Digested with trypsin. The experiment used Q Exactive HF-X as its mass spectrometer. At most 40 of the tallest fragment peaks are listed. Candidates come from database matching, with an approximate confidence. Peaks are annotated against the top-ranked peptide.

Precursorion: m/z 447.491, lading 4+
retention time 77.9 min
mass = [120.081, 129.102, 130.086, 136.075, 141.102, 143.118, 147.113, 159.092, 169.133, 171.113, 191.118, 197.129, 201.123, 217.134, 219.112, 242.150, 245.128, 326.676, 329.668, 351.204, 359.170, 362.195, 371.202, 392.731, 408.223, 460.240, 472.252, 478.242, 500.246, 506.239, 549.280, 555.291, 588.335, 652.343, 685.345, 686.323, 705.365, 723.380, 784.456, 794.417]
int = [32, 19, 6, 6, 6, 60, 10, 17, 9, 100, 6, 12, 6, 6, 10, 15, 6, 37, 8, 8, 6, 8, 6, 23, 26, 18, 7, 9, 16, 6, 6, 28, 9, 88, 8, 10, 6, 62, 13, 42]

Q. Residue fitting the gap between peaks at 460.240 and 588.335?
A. Gap 128.095: lysine (K), residue mass 128.095.

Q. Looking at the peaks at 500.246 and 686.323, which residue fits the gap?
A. The residue matching the gap of 186.077 is tryptophan (W), residue mass 186.079.

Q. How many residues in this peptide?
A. Its length is 15 residues.

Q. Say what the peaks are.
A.
147.113 y1 +K
460.240 y4 +PTD
588.335 y5 +K
784.456 y7 +PV
392.731 y7²⁺
371.202 b3 +VRD
500.246 b4 +E
686.323 b5 +W
129.102 y1-H2O
130.086 y1-NH3
120.081 b2-NH3²⁺
472.252 a4
159.092 immonium W

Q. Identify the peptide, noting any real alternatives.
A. VRDEWFAVPVKPTDK [0.99]

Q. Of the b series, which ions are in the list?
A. b3, b4 and b5.

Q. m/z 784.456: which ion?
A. Identity of m/z 784.456: y7 - the last 7 residues (PVKPTDK), charge 1+.

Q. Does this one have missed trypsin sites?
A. missed=1; after R2.

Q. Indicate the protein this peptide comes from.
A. Histidine ammonia-lyase (DPMN_004066, A0A9D4RT81, Dreissena polymorpha), residues 7 to 21.